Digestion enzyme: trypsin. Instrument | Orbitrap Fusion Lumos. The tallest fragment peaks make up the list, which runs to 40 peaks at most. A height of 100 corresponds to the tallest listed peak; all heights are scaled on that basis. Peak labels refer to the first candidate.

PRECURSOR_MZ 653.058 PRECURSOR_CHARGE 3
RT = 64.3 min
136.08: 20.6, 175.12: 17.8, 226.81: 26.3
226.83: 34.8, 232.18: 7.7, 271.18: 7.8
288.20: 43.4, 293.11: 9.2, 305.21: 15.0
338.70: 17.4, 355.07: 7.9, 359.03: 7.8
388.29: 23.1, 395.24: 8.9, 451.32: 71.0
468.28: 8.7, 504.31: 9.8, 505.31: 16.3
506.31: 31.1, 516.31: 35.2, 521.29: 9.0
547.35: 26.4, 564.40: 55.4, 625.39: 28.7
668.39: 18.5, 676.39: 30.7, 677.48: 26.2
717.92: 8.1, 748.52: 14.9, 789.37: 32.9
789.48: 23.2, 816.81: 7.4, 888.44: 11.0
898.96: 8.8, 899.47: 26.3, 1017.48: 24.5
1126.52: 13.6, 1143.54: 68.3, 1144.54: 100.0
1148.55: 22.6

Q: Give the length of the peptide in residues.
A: 11 residues long.

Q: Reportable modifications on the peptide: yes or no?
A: Yes. On the peptide: a TMTpro tag on K2 and a TMTpro tag on K11.

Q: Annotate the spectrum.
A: 451.32 [y1]; 564.40 [y2]; 677.48 [y3]; 748.52 [y4]; 547.35 [b2]; 676.39 [b3]; 338.70 [b3 2+]; 789.48 [b4]; 395.24 [b4 2+]; 136.08 [imm. Y]; 305.21 [tag ion]

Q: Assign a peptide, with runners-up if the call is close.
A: NK[TMTpro]ELYEQALLK[TMTpro] (near certain, 99%)

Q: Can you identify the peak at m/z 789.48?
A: The m/z 789.48 peak is b4, meaning the first 4 residues (NKEL), charge 1+.

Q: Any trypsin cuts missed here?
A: 1 left uncut: after K2.